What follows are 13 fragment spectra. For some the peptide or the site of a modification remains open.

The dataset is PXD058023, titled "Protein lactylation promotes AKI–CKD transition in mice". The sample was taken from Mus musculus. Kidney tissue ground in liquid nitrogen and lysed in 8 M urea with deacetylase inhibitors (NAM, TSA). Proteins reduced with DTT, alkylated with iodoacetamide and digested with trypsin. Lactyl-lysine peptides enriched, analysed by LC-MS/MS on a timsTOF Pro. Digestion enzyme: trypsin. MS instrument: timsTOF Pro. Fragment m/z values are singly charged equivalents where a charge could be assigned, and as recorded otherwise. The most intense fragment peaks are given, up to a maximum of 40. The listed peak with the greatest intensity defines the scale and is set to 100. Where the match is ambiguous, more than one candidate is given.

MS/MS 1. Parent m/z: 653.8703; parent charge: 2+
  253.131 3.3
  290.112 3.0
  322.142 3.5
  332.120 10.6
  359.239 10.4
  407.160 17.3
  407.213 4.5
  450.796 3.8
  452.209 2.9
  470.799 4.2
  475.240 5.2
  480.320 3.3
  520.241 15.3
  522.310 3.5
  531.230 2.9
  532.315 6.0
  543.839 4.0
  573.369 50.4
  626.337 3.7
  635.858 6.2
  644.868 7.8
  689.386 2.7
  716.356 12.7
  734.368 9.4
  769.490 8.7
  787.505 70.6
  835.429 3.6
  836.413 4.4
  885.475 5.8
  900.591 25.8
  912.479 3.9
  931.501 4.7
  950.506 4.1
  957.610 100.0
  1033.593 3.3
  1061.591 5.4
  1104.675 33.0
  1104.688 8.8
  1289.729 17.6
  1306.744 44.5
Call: DSFGLK(+86.04)TLLAR (90%)
Peak annotations:
  253.131 3.3 unassigned
  290.112 3.0 unassigned
  322.142 3.5 a3
  332.120 10.6 b3-H2O
  359.239 10.4 y3
  407.160 17.3 b4
  407.213 4.5 unassigned
  450.796 3.8 y7++
  452.209 2.9 unassigned
  470.799 4.2 y8-NH3++
  475.240 5.2 unassigned
  480.320 3.3 unassigned
  520.241 15.3 b5
  522.310 3.5 unassigned
  531.230 2.9 unassigned
  532.315 6.0 FGLK(+86.04) internal
  543.839 4.0 y9-H2O++
  573.369 50.4 y5
  626.337 3.7 unassigned
  635.858 6.2 unassigned
  644.868 7.8 p-H2O++
  689.386 2.7 unassigned
  716.356 12.7 b6-H2O
  734.368 9.4 b6
  769.490 8.7 y6-H2O
  787.505 70.6 y6
  835.429 3.6 b7
  836.413 4.4 unassigned
  885.475 5.8 unassigned
  900.591 25.8 y7
  912.479 3.9 unassigned
  931.501 4.7 unassigned
  950.506 4.1 unassigned
  957.610 100.0 y8
  1033.593 3.3 a9
  1061.591 5.4 b9
  1104.675 33.0 y9
  1104.688 8.8 unassigned
  1289.729 17.6 unassigned
  1306.744 44.5 p

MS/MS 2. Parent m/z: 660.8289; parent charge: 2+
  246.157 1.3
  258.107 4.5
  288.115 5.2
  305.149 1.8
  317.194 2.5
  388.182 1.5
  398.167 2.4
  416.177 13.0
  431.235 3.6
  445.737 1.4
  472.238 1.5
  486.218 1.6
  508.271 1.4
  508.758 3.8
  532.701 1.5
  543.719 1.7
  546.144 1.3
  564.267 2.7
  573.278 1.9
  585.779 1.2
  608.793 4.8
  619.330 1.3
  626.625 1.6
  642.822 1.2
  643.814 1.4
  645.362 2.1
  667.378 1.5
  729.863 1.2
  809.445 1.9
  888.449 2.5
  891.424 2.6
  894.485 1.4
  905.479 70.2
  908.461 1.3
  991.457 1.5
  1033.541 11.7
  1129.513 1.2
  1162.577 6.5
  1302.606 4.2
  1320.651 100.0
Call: SAEQPYK(+86.04)NAAR (90%)
Peak annotations:
  246.157 1.3 y2
  258.107 4.5 EQ internal
  288.115 5.2 b3
  305.149 1.8 unassigned
  317.194 2.5 y3
  388.182 1.5 a4
  398.167 2.4 b4-H2O
  416.177 13.0 b4
  431.235 3.6 y4
  445.737 1.4 unassigned
  472.238 1.5 unassigned
  486.218 1.6 unassigned
  508.271 1.4 unassigned
  508.758 3.8 y8-NH3++
  532.701 1.5 unassigned
  543.719 1.7 unassigned
  546.144 1.3 unassigned
  564.267 2.7 unassigned
  573.278 1.9 y9-NH3++
  585.779 1.2 unassigned
  608.793 4.8 y10-NH3++
  619.330 1.3 unassigned
  626.625 1.6 unassigned
  642.822 1.2 unassigned
  643.814 1.4 unassigned
  645.362 2.1 y5
  667.378 1.5 unassigned
  729.863 1.2 unassigned
  809.445 1.9 unassigned
  888.449 2.5 y7-NH3
  891.424 2.6 unassigned
  894.485 1.4 unassigned
  905.479 70.2 y7
  908.461 1.3 unassigned
  991.457 1.5 unassigned
  1033.541 11.7 y8
  1129.513 1.2 b10-NH3
  1162.577 6.5 y9
  1302.606 4.2 unassigned
  1320.651 100.0 p

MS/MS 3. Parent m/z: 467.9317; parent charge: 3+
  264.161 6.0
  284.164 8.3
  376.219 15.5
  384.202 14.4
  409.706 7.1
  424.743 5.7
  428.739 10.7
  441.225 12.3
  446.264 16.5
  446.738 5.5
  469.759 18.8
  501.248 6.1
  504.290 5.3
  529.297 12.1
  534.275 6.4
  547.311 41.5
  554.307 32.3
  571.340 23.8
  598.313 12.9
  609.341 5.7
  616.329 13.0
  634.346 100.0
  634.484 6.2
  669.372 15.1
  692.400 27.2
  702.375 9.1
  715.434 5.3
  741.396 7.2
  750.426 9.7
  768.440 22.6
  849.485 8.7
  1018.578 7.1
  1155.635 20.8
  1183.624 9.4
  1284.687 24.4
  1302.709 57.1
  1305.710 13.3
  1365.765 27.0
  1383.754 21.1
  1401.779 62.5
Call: VFHGLK(+86.04)STEVAK (90%)
Peak annotations:
  264.161 6.0 unassigned
  284.164 8.3 unassigned
  376.219 15.5 unassigned
  384.202 14.4 b3
  409.706 7.1 unassigned
  424.743 5.7 y7++
  428.739 10.7 unassigned
  441.225 12.3 b4
  446.264 16.5 y4
  446.738 5.5 unassigned
  469.759 18.8 b8-H2O++
  501.248 6.1 unassigned
  504.290 5.3 unassigned
  529.297 12.1 y5-H2O
  534.275 6.4 b9-H2O++
  547.311 41.5 y5
  554.307 32.3 b5
  571.340 23.8 unassigned
  598.313 12.9 unassigned
  609.341 5.7 unassigned
  616.329 13.0 y6-H2O
  634.346 100.0 y6
  634.484 6.2 unassigned
  669.372 15.1 unassigned
  692.400 27.2 unassigned
  702.375 9.1 unassigned
  715.434 5.3 unassigned
  741.396 7.2 unassigned
  750.426 9.7 b6-H2O
  768.440 22.6 b6
  849.485 8.7 unassigned
  1018.578 7.1 y9
  1155.635 20.8 y10
  1183.624 9.4 unassigned
  1284.687 24.4 y11-H2O
  1302.709 57.1 y11
  1305.710 13.3 unassigned
  1365.765 27.0 unassigned
  1383.754 21.1 unassigned
  1401.779 62.5 p

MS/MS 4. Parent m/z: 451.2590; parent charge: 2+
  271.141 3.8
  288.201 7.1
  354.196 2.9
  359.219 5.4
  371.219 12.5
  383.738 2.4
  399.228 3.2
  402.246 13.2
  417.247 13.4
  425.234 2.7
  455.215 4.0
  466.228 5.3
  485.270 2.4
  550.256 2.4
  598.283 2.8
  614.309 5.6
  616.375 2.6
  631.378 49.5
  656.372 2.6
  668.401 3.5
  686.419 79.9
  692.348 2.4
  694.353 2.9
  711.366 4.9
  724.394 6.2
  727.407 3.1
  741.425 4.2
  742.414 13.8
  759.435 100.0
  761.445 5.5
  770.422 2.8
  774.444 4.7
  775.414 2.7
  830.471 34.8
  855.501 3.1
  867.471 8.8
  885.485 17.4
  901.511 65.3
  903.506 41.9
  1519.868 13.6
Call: AAQK(+86.04)EIR (90%)
Peak annotations:
  271.141 3.8 b3
  288.201 7.1 y2
  354.196 2.9 unassigned
  359.219 5.4 unassigned
  371.219 12.5 y5-H2O++
  383.738 2.4 unassigned
  399.228 3.2 y3-H2O
  402.246 13.2 unassigned
  417.247 13.4 y3
  425.234 2.7 unassigned
  455.215 4.0 unassigned
  466.228 5.3 unassigned
  485.270 2.4 b4
  550.256 2.4 unassigned
  598.283 2.8 unassigned
  614.309 5.6 b5
  616.375 2.6 unassigned
  631.378 49.5 y4
  656.372 2.6 unassigned
  668.401 3.5 unassigned
  686.419 79.9 unassigned
  692.348 2.4 unassigned
  694.353 2.9 unassigned
  711.366 4.9 unassigned
  724.394 6.2 unassigned
  727.407 3.1 b6
  741.425 4.2 y5-H2O
  742.414 13.8 y5-NH3
  759.435 100.0 y5
  761.445 5.5 unassigned
  770.422 2.8 unassigned
  774.444 4.7 unassigned
  775.414 2.7 unassigned
  830.471 34.8 y6
  855.501 3.1 unassigned
  867.471 8.8 unassigned
  885.485 17.4 unassigned
  901.511 65.3 p
  903.506 41.9 unassigned
  1519.868 13.6 unassigned

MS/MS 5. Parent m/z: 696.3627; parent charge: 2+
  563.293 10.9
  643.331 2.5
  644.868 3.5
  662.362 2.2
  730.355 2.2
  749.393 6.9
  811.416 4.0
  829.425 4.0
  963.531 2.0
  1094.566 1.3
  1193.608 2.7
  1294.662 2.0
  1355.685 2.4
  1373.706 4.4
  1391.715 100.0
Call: PTTEK(+86.04)SVPYQR (90%)
Peak annotations:
  563.293 10.9 y4
  643.331 2.5 b5
  644.868 3.5 unassigned
  662.362 2.2 y5
  730.355 2.2 b6
  749.393 6.9 y6
  811.416 4.0 b7-H2O
  829.425 4.0 b7
  963.531 2.0 y7
  1094.566 1.3 unassigned
  1193.608 2.7 y9
  1294.662 2.0 y10
  1355.685 2.4 unassigned
  1373.706 4.4 unassigned
  1391.715 100.0 p

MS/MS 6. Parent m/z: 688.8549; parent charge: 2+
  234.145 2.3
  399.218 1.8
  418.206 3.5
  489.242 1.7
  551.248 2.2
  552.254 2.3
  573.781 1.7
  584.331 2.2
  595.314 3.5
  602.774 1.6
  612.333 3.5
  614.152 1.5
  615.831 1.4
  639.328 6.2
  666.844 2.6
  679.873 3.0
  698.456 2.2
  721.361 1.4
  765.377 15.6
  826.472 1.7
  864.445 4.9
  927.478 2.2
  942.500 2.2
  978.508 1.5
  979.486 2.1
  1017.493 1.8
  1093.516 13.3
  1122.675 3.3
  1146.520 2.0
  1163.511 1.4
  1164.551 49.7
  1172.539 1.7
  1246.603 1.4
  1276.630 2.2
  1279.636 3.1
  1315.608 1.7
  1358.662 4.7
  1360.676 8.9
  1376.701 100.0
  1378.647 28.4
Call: VDGEYDLK(+86.04)VPR (35%)
Peak annotations:
  234.145 2.3 unassigned
  399.218 1.8 unassigned
  418.206 3.5 unassigned
  489.242 1.7 unassigned
  551.248 2.2 unassigned
  552.254 2.3 unassigned
  573.781 1.7 unassigned
  584.331 2.2 unassigned
  595.314 3.5 unassigned
  602.774 1.6 unassigned
  612.333 3.5 unassigned
  614.152 1.5 unassigned
  615.831 1.4 unassigned
  639.328 6.2 y10++
  666.844 2.6 unassigned
  679.873 3.0 unassigned
  698.456 2.2 y5
  721.361 1.4 unassigned
  765.377 15.6 unassigned
  826.472 1.7 unassigned
  864.445 4.9 unassigned
  927.478 2.2 unassigned
  942.500 2.2 unassigned
  978.508 1.5 unassigned
  979.486 2.1 unassigned
  1017.493 1.8 unassigned
  1093.516 13.3 unassigned
  1122.675 3.3 unassigned
  1146.520 2.0 unassigned
  1163.511 1.4 unassigned
  1164.551 49.7 unassigned
  1172.539 1.7 unassigned
  1246.603 1.4 unassigned
  1276.630 2.2 unassigned
  1279.636 3.1 unassigned
  1315.608 1.7 unassigned
  1358.662 4.7 unassigned
  1360.676 8.9 unassigned
  1376.701 100.0 p
  1378.647 28.4 unassigned

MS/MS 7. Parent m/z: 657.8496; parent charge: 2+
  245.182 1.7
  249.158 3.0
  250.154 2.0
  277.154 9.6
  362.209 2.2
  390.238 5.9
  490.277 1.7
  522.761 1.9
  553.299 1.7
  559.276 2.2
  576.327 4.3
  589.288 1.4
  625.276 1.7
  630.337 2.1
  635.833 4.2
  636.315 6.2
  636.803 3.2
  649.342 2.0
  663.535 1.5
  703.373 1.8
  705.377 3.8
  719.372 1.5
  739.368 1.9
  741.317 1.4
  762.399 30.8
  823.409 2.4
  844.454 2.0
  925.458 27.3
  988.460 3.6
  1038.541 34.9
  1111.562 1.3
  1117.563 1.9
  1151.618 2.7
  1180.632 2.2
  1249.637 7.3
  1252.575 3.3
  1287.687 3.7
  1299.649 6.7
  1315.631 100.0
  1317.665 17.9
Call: YLLYGEK(+86.04)GTGK (90%)
Peak annotations:
  245.182 1.7 unassigned
  249.158 3.0 a2
  250.154 2.0 unassigned
  277.154 9.6 b2
  362.209 2.2 unassigned
  390.238 5.9 b3
  490.277 1.7 unassigned
  522.761 1.9 unassigned
  553.299 1.7 b4
  559.276 2.2 unassigned
  576.327 4.3 y5
  589.288 1.4 unassigned
  625.276 1.7 unassigned
  630.337 2.1 unassigned
  635.833 4.2 unassigned
  636.315 6.2 unassigned
  636.803 3.2 unassigned
  649.342 2.0 p-NH3++
  663.535 1.5 unassigned
  703.373 1.8 unassigned
  705.377 3.8 y6
  719.372 1.5 unassigned
  739.368 1.9 b6
  741.317 1.4 unassigned
  762.399 30.8 y7
  823.409 2.4 unassigned
  844.454 2.0 unassigned
  925.458 27.3 y8
  988.460 3.6 unassigned
  1038.541 34.9 y9
  1111.562 1.3 b9
  1117.563 1.9 unassigned
  1151.618 2.7 y10
  1180.632 2.2 unassigned
  1249.637 7.3 unassigned
  1252.575 3.3 unassigned
  1287.687 3.7 unassigned
  1299.649 6.7 unassigned
  1315.631 100.0 unassigned
  1317.665 17.9 unassigned

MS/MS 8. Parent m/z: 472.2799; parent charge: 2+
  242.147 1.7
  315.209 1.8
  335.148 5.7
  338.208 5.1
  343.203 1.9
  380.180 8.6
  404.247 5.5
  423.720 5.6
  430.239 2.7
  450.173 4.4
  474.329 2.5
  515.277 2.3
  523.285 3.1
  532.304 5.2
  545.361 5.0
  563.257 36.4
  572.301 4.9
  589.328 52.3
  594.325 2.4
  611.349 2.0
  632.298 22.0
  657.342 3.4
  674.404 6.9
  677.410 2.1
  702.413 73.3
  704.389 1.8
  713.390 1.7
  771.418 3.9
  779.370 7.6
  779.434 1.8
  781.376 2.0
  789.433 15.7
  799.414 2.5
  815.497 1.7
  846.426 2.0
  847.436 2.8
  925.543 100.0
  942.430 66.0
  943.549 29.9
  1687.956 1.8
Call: QILGQAK(+58.01)K (75%)
Peak annotations:
  242.147 1.7 b2
  315.209 1.8 unassigned
  335.148 5.7 unassigned
  338.208 5.1 b3-NH3
  343.203 1.9 y6-NH3++
  380.180 8.6 unassigned
  404.247 5.5 y3
  423.720 5.6 unassigned
  430.239 2.7 unassigned
  450.173 4.4 unassigned
  474.329 2.5 unassigned
  515.277 2.3 y4-NH3
  523.285 3.1 b5-NH3
  532.304 5.2 y4
  545.361 5.0 unassigned
  563.257 36.4 unassigned
  572.301 4.9 y5-NH3
  589.328 52.3 y5
  594.325 2.4 b6-NH3
  611.349 2.0 b6
  632.298 22.0 unassigned
  657.342 3.4 unassigned
  674.404 6.9 unassigned
  677.410 2.1 unassigned
  702.413 73.3 y6
  704.389 1.8 unassigned
  713.390 1.7 unassigned
  771.418 3.9 unassigned
  779.370 7.6 unassigned
  779.434 1.8 b7-H2O
  781.376 2.0 unassigned
  789.433 15.7 unassigned
  799.414 2.5 unassigned
  815.497 1.7 y7
  846.426 2.0 unassigned
  847.436 2.8 unassigned
  925.543 100.0 unassigned
  942.430 66.0 unassigned
  943.549 29.9 p
  1687.956 1.8 unassigned

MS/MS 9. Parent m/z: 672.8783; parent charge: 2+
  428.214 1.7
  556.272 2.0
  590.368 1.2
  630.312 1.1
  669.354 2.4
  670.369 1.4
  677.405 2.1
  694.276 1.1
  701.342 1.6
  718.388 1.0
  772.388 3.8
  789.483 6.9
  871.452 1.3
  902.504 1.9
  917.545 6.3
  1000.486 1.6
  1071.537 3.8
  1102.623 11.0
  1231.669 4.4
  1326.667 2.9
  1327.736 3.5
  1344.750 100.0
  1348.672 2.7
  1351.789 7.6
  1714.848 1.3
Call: IEGQQISK(+86.04)SLR (85%)
Peak annotations:
  428.214 1.7 b4
  556.272 2.0 b5
  590.368 1.2 unassigned
  630.312 1.1 unassigned
  669.354 2.4 b6
  670.369 1.4 unassigned
  677.405 2.1 unassigned
  694.276 1.1 unassigned
  701.342 1.6 unassigned
  718.388 1.0 unassigned
  772.388 3.8 unassigned
  789.483 6.9 y6
  871.452 1.3 unassigned
  902.504 1.9 unassigned
  917.545 6.3 y7
  1000.486 1.6 unassigned
  1071.537 3.8 unassigned
  1102.623 11.0 y9
  1231.669 4.4 y10
  1326.667 2.9 unassigned
  1327.736 3.5 unassigned
  1344.750 100.0 p
  1348.672 2.7 unassigned
  1351.789 7.6 unassigned
  1714.848 1.3 unassigned

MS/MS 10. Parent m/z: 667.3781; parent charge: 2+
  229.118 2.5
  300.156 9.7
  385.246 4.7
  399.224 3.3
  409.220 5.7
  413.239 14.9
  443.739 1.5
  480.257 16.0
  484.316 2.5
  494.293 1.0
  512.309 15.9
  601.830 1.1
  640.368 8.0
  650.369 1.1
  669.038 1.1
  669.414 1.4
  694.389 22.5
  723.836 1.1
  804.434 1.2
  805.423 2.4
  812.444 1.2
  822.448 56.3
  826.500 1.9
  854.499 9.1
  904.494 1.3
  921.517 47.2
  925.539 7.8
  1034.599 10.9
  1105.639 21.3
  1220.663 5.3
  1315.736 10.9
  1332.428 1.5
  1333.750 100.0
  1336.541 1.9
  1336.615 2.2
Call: IDALVQK(+86.04)ASFR (90%)
Peak annotations:
  229.118 2.5 b2
  300.156 9.7 b3
  385.246 4.7 a4
  399.224 3.3 DALV internal
  409.220 5.7 y3
  413.239 14.9 b4
  443.739 1.5 unassigned
  480.257 16.0 y4
  484.316 2.5 a5
  494.293 1.0 b5-H2O
  512.309 15.9 b5
  601.830 1.1 y10-H2O++
  640.368 8.0 b6
  650.369 1.1 unassigned
  669.038 1.1 unassigned
  669.414 1.4 unassigned
  694.389 22.5 y5
  723.836 1.1 unassigned
  804.434 1.2 y6-H2O
  805.423 2.4 y6-NH3
  812.444 1.2 unassigned
  822.448 56.3 y6
  826.500 1.9 a7
  854.499 9.1 b7
  904.494 1.3 y7-NH3
  921.517 47.2 y7
  925.539 7.8 b8
  1034.599 10.9 y8
  1105.639 21.3 y9
  1220.663 5.3 y10
  1315.736 10.9 unassigned
  1332.428 1.5 unassigned
  1333.750 100.0 p
  1336.541 1.9 unassigned
  1336.615 2.2 unassigned

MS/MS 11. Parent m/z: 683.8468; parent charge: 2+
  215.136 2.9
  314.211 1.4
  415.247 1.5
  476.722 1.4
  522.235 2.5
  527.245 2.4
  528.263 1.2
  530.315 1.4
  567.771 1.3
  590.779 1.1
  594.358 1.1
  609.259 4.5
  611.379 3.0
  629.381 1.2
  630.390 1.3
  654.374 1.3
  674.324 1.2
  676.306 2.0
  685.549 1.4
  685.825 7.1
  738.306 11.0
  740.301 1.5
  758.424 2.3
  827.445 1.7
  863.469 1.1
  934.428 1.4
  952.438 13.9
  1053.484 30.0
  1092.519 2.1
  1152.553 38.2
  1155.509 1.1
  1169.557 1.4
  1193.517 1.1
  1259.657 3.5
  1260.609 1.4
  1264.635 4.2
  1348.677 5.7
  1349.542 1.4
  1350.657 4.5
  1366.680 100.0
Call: TLVTK(+86.04)ESC(+57.02)SQK (90%)
Peak annotations:
  215.136 2.9 b2
  314.211 1.4 b3
  415.247 1.5 b4
  476.722 1.4 y7++
  522.235 2.5 y4
  527.245 2.4 y8++
  528.263 1.2 unassigned
  530.315 1.4 unassigned
  567.771 1.3 y9-H2O++
  590.779 1.1 unassigned
  594.358 1.1 unassigned
  609.259 4.5 y5
  611.379 3.0 b5-H2O
  629.381 1.2 b5
  630.390 1.3 unassigned
  654.374 1.3 unassigned
  674.324 1.2 unassigned
  676.306 2.0 unassigned
  685.549 1.4 unassigned
  685.825 7.1 unassigned
  738.306 11.0 y6
  740.301 1.5 unassigned
  758.424 2.3 b6
  827.445 1.7 b7-H2O
  863.469 1.1 unassigned
  934.428 1.4 y7-H2O
  952.438 13.9 y7
  1053.484 30.0 y8
  1092.519 2.1 b9
  1152.553 38.2 y9
  1155.509 1.1 unassigned
  1169.557 1.4 unassigned
  1193.517 1.1 unassigned
  1259.657 3.5 unassigned
  1260.609 1.4 unassigned
  1264.635 4.2 unassigned
  1348.677 5.7 unassigned
  1349.542 1.4 unassigned
  1350.657 4.5 unassigned
  1366.680 100.0 p

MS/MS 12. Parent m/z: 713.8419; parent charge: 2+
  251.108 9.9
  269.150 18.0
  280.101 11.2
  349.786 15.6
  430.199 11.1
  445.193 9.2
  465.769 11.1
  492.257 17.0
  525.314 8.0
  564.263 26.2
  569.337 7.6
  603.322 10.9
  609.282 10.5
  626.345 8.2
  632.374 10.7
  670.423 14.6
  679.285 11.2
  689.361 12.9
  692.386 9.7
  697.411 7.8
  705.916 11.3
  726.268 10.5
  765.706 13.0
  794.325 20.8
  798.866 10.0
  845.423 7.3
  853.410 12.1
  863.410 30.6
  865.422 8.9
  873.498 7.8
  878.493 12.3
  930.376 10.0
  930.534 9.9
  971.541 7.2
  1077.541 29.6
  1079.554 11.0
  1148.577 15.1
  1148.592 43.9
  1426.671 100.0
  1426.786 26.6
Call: DYAK(+86.04)DDPLEFK (90%)
Peak annotations:
  251.108 9.9 unassigned
  269.150 18.0 unassigned
  280.101 11.2 unassigned
  349.786 15.6 unassigned
  430.199 11.1 unassigned
  445.193 9.2 K(+86.04)DD internal
  465.769 11.1 unassigned
  492.257 17.0 unassigned
  525.314 8.0 unassigned
  564.263 26.2 b4
  569.337 7.6 unassigned
  603.322 10.9 unassigned
  609.282 10.5 unassigned
  626.345 8.2 unassigned
  632.374 10.7 unassigned
  670.423 14.6 unassigned
  679.285 11.2 b5
  689.361 12.9 unassigned
  692.386 9.7 unassigned
  697.411 7.8 unassigned
  705.916 11.3 unassigned
  726.268 10.5 unassigned
  765.706 13.0 unassigned
  794.325 20.8 unassigned
  798.866 10.0 unassigned
  845.423 7.3 unassigned
  853.410 12.1 unassigned
  863.410 30.6 y7
  865.422 8.9 unassigned
  873.498 7.8 unassigned
  878.493 12.3 unassigned
  930.376 10.0 unassigned
  930.534 9.9 unassigned
  971.541 7.2 unassigned
  1077.541 29.6 y8
  1079.554 11.0 unassigned
  1148.577 15.1 y9
  1148.592 43.9 unassigned
  1426.671 100.0 p
  1426.786 26.6 unassigned

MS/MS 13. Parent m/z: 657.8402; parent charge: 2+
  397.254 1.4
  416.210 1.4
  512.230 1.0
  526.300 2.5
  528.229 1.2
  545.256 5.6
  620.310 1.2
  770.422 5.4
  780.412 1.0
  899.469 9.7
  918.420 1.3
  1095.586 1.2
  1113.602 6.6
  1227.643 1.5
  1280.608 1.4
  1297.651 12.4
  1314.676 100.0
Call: SNK(+86.04)EIMEHIK (90%)
Peak annotations:
  397.254 1.4 y3
  416.210 1.4 b3
  512.230 1.0 unassigned
  526.300 2.5 y4
  528.229 1.2 b4-NH3
  545.256 5.6 b4
  620.310 1.2 unassigned
  770.422 5.4 y6
  780.412 1.0 unassigned
  899.469 9.7 y7
  918.420 1.3 b7
  1095.586 1.2 y8-H2O
  1113.602 6.6 y8
  1227.643 1.5 y9
  1280.608 1.4 unassigned
  1297.651 12.4 unassigned
  1314.676 100.0 p